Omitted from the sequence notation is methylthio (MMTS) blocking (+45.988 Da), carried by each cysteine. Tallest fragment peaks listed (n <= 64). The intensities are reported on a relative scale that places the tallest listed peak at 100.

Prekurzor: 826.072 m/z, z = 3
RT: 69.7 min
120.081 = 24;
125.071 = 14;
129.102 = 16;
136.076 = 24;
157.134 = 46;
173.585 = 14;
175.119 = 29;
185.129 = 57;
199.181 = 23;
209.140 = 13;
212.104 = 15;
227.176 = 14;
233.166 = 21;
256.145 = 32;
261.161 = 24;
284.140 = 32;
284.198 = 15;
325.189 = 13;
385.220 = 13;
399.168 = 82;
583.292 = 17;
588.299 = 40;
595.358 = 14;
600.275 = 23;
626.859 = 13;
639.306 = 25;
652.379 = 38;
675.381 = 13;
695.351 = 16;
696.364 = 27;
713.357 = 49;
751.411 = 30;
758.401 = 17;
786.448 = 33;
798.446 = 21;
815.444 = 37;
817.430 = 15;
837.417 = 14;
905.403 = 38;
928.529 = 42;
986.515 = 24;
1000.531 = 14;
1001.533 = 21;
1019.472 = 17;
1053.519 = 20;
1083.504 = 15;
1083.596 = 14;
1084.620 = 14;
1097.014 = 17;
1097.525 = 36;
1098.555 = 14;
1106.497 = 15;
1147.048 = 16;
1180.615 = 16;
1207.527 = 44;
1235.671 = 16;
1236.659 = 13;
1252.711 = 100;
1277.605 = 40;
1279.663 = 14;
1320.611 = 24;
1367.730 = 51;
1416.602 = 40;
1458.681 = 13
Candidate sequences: {"ALVSSVIDSFHITSNPSASESGDR": "probable"}
PTMs: none | Elemental formula: C104H166N30O40 | Monoisotopic mass: 2475.1878 Da | Matched intensity: 21% | Bonds covered: 6 of 23 | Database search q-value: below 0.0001 | Stretches of unproven order: A1-L2, S4-H11, T13-N15, P16-D23
Interpreted peaks: b2 = 185.129, a2 = 157.134, y12 = 1207.527, y9 = 905.403, y21++ isotope = 1097.525, y1 = 175.119, y13 = 1320.611, imm F = 120.081, b10-H2O = 1001.533, y21++ = 1097.014, b3 = 284.198

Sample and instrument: The origin of the sample is Mus musculus. The sample: material: lacrimal gland; strain: NOR/LtJ (NOD-derived); health: Sjögren's disease model (dry eye); time: 38 weeks of age; extract: urea lysate, S-Trap tryptic digest. The proteins were cleaved with trypsin. The measurements used Orbitrap Fusion ETD as the mass spectrometer and HCD for fragmentation.